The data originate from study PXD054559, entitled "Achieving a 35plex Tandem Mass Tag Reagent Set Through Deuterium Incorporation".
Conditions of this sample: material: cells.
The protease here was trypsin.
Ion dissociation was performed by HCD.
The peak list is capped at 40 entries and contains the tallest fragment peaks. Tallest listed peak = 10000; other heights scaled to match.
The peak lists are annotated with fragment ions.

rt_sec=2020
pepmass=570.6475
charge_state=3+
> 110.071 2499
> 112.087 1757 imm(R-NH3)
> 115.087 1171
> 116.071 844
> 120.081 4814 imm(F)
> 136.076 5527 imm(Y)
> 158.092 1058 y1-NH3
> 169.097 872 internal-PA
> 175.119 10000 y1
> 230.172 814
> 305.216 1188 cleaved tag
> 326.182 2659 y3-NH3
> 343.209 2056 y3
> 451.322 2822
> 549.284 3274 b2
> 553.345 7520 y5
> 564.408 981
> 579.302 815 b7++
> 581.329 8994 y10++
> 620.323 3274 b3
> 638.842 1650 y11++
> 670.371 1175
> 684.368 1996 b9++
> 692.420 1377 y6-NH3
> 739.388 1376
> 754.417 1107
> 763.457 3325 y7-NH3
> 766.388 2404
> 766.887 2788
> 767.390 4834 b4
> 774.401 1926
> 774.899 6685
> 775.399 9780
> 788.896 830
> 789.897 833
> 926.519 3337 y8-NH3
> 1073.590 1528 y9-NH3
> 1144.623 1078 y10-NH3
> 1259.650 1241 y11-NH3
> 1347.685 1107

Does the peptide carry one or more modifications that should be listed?
Yes, a TMTpro tag on the N-terminus.

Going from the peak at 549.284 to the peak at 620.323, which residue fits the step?
The spacing of 71.039 matches alanine (A), whose residue mass is 71.037.

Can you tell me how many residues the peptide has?
12 residues.

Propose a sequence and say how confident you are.
[TMTpro]-EDAFYARPLPAR
Certainty: secure, 99%